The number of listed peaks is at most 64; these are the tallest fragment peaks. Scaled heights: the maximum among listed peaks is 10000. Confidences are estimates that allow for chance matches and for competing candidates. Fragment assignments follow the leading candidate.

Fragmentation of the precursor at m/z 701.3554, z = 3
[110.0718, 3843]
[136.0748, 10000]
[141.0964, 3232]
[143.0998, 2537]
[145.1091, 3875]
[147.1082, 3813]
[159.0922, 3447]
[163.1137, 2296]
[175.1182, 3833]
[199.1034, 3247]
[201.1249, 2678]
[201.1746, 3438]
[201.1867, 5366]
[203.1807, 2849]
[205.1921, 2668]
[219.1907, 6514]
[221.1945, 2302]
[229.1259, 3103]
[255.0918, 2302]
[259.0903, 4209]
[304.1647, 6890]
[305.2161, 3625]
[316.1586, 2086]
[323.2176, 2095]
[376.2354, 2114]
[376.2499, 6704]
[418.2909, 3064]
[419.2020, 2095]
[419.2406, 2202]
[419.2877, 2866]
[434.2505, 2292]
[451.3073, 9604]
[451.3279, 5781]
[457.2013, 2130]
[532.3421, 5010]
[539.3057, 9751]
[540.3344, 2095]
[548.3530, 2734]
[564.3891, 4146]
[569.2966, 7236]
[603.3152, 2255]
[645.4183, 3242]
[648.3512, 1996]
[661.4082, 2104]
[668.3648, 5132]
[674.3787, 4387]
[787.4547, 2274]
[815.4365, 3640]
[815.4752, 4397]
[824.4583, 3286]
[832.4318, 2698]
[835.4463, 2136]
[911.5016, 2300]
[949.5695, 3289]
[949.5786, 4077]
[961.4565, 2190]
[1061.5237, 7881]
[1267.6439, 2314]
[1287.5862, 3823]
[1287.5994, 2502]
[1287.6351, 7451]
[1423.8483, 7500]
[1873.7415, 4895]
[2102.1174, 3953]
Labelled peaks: 110.07 imm(H); 136.07 imm(Y); 159.09 imm(W); 175.12 y1; 229.13 y2-NH3; 376.25 b1; 539.31 b2; 569.30 y4; 668.36 y5; 674.38 a3; 815.48 b4; 1061.52 y8; 1287.60 y10
Proposed peptide: [+304.2054]-AYYLPETEYVHWAR (99%)
Molecular formula: C93[13C]7H140N23[15N]O26
Calculated mass: 2101.0576 Da
Precursor mass error: -6.3 ppm
Explained intensity: 29%
Cleavages seen: 7 of 13
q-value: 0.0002
Order not fixed by the main ion series: Y3-L4, P5-E6, T7-Y9, H11-A13

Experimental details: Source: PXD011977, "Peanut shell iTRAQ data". The biological material was derived from Arachis hypogaea. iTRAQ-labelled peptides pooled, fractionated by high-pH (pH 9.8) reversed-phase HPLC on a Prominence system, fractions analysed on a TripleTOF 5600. Experimental condition: run type: fraction series; material: shell; extract: high-pH reversed-phase peptide fraction; itraq channels: mixed treatment conditions. Cleaved with trypsin. The data come from TripleTOF 5600.